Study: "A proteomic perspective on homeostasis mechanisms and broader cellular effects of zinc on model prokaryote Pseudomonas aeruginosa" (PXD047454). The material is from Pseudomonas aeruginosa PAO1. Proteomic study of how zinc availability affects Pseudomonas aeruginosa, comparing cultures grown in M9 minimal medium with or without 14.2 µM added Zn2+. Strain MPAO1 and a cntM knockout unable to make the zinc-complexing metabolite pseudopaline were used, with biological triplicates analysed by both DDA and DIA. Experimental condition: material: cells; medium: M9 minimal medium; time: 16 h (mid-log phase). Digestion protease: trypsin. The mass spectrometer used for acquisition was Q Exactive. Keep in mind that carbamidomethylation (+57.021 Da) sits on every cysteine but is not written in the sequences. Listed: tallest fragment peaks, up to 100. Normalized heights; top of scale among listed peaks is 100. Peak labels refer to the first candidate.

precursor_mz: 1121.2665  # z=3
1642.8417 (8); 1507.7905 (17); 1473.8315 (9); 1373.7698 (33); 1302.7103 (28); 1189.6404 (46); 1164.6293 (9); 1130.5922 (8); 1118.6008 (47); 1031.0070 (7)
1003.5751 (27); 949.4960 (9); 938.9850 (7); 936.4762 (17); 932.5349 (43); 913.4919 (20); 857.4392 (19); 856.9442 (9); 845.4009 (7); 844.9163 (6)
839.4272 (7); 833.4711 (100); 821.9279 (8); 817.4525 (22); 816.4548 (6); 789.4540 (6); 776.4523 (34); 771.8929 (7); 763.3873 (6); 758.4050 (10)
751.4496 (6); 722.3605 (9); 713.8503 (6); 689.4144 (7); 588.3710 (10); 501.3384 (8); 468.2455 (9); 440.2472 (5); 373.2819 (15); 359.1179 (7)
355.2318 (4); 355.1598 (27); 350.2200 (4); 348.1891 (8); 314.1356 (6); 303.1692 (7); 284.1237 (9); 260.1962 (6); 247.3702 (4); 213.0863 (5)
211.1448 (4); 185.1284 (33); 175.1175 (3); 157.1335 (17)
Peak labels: 833.4711 is y8, 1118.6008 is y11, 1189.6404 is y12, 932.5349 is y9, 776.4523 is y7, 1373.7698 is y14, 185.1284 is b2, 1302.7103 is y13, 355.1598 is internal PDAA, 1003.5751 is y10, 936.4762 is b18-H2O++, 157.1335 is a2, 1507.7905 is y30++, 373.2819 is y3, 588.3710 is y5, 468.2455 is internal PDAAI, 284.1237 is internal PDA, 1164.6293 is b11, 348.1891 is b3, 501.3384 is y4, 689.4144 is y6, 260.1962 is y2, 816.4548 is y8-NH3, 314.1356 is internal PES, 213.0863 is internal PD, 350.2200 is internal LVH, 355.2318 is internal QLI
Proposed sequence: ALYPDAAILVHPESPESVVALADAVGSTSQLIK, probability 0.99
Elemental formula: C151H245N37O49; Calculated monoisotopic mass: 3360.7817 Da; Intensity explained: 72%; Bond coverage: 16 of 32; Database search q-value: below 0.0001; Protein: Quinolinate synthase (nadA, Q9I4W9); Residues: 217-249; Organism: Pseudomonas aeruginosa; Precursor neutral mass: 3360.778 Da; Residues whose order the peaks leave open: A1-L2, P4-H11, P12-V19, I32-K33